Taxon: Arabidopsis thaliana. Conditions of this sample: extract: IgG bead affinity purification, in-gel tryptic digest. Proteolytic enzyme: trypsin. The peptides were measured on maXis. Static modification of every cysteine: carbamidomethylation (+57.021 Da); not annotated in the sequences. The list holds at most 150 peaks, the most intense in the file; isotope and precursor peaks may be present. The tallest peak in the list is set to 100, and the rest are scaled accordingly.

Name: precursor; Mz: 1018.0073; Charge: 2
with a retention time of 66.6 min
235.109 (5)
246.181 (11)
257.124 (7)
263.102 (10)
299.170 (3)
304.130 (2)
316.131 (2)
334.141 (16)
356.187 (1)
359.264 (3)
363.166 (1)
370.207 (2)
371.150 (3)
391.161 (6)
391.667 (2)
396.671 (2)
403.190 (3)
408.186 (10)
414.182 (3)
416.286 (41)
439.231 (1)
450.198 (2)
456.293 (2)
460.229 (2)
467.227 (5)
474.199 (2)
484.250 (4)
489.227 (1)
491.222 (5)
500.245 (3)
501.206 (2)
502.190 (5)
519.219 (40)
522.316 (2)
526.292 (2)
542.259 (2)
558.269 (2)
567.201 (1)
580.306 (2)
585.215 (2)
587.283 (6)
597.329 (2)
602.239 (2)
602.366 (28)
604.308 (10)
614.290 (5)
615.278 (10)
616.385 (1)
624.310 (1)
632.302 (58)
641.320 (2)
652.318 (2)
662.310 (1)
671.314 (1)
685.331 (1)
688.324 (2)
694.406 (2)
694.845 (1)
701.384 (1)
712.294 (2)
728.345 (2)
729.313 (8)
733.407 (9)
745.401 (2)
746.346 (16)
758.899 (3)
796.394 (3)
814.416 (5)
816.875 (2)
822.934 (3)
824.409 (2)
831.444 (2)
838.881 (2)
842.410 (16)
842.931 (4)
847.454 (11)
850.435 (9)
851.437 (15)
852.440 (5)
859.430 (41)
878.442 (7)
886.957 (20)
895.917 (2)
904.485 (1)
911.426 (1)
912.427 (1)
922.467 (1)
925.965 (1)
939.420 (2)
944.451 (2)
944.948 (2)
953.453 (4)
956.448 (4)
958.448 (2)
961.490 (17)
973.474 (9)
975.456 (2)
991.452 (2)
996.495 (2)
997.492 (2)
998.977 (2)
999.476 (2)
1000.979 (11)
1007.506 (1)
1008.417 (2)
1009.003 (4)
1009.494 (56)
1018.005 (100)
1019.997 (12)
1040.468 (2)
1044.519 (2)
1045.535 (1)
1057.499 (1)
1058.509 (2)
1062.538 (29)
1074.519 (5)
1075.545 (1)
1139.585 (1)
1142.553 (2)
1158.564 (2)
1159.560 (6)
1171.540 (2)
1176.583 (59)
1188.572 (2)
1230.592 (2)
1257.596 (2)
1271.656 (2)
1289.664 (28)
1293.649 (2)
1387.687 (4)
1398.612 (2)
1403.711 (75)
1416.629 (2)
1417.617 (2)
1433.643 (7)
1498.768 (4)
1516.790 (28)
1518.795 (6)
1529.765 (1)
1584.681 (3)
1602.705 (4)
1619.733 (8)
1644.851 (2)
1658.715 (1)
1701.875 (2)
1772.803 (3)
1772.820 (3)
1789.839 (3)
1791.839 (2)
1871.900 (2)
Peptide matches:
1) DFAGQINLNTNNMWGIVK (99%)
Elemental formula: C90H139N25O27S
Calculated mass: 2033.9993 Da
Mass error: +0.4 ppm
Explained intensity: 80%
Bonds covered: 15 of 17
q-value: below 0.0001
Order not fixed by the main ion series: D1-F2, V17-K18
Explained peaks:
mz,ion
1018.005,parent++
1403.711,y12
1176.583,y10
632.302,b6
1009.494,parent-NH3++
416.286,y4
859.430,b8
519.219,b5
1062.538,y9
602.366,y5
1289.664,y11
1516.790,y13
886.957,y16++
961.490,y8
334.141,b3
842.410,b8-NH3
746.346,b7
851.437,y15++
246.181,y2
847.454,y7
615.278,b6-NH3
263.102,b2
604.308,a6
973.474,b9
733.407,y6
729.313,b7-NH3
1619.733,b14
878.442,y16-NH3++
257.124,int AGQ
1433.643,b13
1159.560,y10-NH3
391.161,b4
1074.519,b10
235.109,a2
491.222,a5
614.290,b6-H2O
502.190,b5-NH3
814.416,y14-NH3++
956.448,b9-NH3
842.931,y15-NH3++
1498.768,y13-H2O
1602.705,b14-NH3
1009.003,parent-H2O++
359.264,y3
1789.839,b16
758.899,y13++
822.934,y14++
1772.803,b16-NH3
299.170,int GQI
501.206,b5-H2O
316.131,b3-H2O
1271.656,y11-H2O
1171.540,b11-NH3
1044.519,y9-H2O
1416.629,b13-NH3
1188.572,b11
1644.851,y14
1158.564,y10-H2O
370.207,int AGQI
1701.875,y15
363.166,a4
1057.499,b10-NH3